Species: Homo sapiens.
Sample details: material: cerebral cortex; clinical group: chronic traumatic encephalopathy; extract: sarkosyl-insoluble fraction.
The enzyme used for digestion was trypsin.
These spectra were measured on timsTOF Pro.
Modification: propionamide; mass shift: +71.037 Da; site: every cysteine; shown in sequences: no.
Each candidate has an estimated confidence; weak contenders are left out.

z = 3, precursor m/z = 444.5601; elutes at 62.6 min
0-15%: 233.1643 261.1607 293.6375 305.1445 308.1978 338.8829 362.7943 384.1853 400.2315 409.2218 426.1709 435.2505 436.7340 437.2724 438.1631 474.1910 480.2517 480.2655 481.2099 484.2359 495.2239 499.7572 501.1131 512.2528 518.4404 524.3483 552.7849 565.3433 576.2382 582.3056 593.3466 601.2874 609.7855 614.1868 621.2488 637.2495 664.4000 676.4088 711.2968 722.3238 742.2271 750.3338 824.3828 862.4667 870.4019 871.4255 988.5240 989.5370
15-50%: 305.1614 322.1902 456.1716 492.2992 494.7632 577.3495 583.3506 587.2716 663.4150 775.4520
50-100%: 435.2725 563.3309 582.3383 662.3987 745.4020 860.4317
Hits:
- LDDKDYFLFR - 99%
Modifications: none
Elemental formula: C63H90N14O18
Monoisotopic mass: 1330.6558 Da
Share of listed intensity explained: 40%
Bonds covered: 7 of 9
Taxon: Homo sapiens
Residues whose order the peaks leave open: F9-R10
Identified fragments: {"745.4020": "y5", "860.4317": "y6", "582.3383": "y4", "435.2725": "y3", "322.1902": "y2", "587.2716": "b5", "305.1614": "y2-NH3", "494.7632": "y7++", "988.5240": "y7", "601.2874": "y9-NH3++", "609.7855": "y9++", "750.3338": "b6"}